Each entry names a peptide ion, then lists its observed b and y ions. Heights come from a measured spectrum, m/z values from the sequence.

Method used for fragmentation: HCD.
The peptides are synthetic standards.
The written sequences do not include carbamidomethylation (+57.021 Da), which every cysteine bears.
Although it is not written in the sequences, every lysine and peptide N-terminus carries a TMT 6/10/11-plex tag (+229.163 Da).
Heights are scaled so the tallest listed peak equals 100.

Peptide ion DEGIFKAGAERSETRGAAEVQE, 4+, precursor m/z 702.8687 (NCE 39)
148.0604 69 y1+
276.1190 31 y2+
345.1971 100 b1+
375.1874 4 y3+
474.2397 42 b2+
531.2612 49 b3+
544.9752 20 b11+++
573.9858 4 b12+++
574.8394 40 b6++
610.3580 20 b7++
617.0001 20 b13+++
638.8687 36 b8++
644.3453 47 b4+
650.6826 9 b14+++
666.8287 27 y12++
673.3536 9 y17+++
674.3873 22 b9++
702.7163 11 b15+++
721.7234 7 b16+++
722.3765 11 y18+++
738.9086 22 b10++
745.4025 11 b17+++
760.0712 31 y19+++
769.0815 11 b18+++
779.0783 13 y20+++
791.4137 18 b5+
812.0958 51 b19+++
822.0925 18 y21+++
845.1185 7 b20+++
924.9965 7 b13++
960.4745 20 y9+
975.5203 4 b14++
1139.6030 7 y19++
1176.5491 11 y11+

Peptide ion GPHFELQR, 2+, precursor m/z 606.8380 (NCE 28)
175.1190 100 y1+
287.1917 43 b1+
303.1775 5 y2+
399.2108 30 b5++
416.2616 73 y3+
455.7528 30 b6++
463.7458 12 y7++
519.7822 38 b7++
521.3033 23 b3+
545.3042 7 y4+
668.3718 14 b4+
692.3726 14 y5+
797.4144 50 b5+
910.4984 19 b6+
926.4843 29 y7+
1038.5570 37 b7+

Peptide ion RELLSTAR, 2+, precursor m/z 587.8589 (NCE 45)
175.1190 100 y1+
246.1561 8 y2+
347.2037 3 y3+
371.2447 3 b4++
386.2713 12 b1+
414.7607 6 b5++
434.2358 6 y4+
465.2845 5 b6++
515.3139 5 b2+
547.3198 8 y5+
628.3979 4 b3+
660.4039 11 y6+
741.4821 4 b4+
789.4465 16 y7+
828.5141 3 b5+
929.5618 6 b6+